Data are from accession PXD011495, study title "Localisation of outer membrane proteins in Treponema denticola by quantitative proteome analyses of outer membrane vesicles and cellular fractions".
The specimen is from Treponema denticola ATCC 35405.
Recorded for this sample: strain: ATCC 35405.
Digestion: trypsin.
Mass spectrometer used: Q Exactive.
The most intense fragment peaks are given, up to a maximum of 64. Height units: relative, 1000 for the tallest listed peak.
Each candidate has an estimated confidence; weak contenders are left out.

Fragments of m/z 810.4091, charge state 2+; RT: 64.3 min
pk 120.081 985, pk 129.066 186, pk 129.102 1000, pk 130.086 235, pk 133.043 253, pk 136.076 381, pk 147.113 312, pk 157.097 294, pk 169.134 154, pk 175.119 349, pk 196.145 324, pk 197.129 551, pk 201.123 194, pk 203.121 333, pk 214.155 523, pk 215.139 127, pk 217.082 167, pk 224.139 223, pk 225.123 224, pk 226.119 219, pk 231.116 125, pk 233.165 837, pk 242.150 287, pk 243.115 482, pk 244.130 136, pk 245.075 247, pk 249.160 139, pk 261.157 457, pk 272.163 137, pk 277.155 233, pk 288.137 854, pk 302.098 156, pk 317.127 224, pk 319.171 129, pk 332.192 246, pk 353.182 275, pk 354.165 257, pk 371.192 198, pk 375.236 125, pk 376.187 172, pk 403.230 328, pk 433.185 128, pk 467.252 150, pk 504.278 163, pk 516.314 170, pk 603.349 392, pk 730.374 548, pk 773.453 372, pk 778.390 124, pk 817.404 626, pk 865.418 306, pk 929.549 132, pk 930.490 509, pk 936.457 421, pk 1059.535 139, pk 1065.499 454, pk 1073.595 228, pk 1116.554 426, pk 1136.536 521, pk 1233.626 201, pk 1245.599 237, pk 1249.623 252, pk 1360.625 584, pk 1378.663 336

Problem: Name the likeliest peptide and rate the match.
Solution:
1) QIELAEASSC[Carbamidomethyl]VLGSR 0.99

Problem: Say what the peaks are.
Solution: immonium C(cam) = 133.043, y1 = 175.119, a2 = 214.155, b2-H2O = 224.139, b2-NH3 = 225.123, b2 = 242.150, y3 = 319.171, b3-H2O = 353.182, b3-NH3 = 354.165, b3 = 371.192, b4-NH3 = 467.252, y7 = 778.390, y8 = 865.418, y9 = 936.457, y10 = 1065.499, y11 = 1136.536, y12 = 1249.623, y13 = 1378.663
Another precursor seems to contribute: FIDEGELSPEEISR [z=2] - b2 = 261.157, y3 = 375.236, b3 = 376.187, y4 = 504.278, y6 = 730.374, y7 = 817.404, y8 = 930.490, y9 = 1059.535, y10 = 1116.554, y11 = 1245.599, y12 = 1360.625